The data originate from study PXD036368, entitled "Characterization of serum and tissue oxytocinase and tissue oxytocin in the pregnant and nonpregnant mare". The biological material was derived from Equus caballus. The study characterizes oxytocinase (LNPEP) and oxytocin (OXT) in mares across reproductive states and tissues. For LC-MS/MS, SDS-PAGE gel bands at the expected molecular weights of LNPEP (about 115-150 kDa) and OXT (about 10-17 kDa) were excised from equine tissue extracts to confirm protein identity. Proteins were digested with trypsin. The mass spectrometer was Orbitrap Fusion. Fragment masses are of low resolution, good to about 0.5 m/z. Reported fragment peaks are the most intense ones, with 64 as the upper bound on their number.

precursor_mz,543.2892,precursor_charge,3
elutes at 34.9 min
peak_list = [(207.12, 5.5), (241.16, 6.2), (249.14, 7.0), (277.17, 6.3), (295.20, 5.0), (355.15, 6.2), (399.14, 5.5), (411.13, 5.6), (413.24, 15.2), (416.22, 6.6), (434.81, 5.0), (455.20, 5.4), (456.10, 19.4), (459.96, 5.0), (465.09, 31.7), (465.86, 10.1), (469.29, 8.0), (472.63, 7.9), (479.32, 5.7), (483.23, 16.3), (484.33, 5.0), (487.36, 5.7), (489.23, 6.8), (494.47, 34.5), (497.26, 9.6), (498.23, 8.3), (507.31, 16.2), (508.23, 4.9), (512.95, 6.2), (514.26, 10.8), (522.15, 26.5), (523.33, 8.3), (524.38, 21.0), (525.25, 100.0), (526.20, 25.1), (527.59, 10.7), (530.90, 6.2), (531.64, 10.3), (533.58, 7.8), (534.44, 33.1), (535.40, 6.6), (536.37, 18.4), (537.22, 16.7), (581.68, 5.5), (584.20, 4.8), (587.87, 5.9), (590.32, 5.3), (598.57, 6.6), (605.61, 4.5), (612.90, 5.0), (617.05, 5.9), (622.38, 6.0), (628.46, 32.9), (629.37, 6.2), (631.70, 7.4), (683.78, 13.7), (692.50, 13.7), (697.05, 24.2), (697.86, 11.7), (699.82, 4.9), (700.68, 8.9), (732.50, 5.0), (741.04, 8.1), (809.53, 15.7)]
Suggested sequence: FPQPLTM(+15.99)LEHLASK (prob. 90%)
Mods: oxidation on M7
Theoretical neutral mass: 1626.8440 Da
Precursor error: +1.1 ppm
Cleavages seen: 3 of 13
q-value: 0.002
Protein match: Neutral alpha-glucosidase AB (GANAB, F7C4H8)
Location: 468-481
Organism: Equus caballus
Measured neutral mass: 1626.846 Da
Order not fixed by the main ion series: P4-K14
Annotated peaks: {"y11^2+": 628.46, "y12^2+": 692.50, "y13^2+": 741.04, "y13^3+": 494.47, "b3-H2O": 355.15}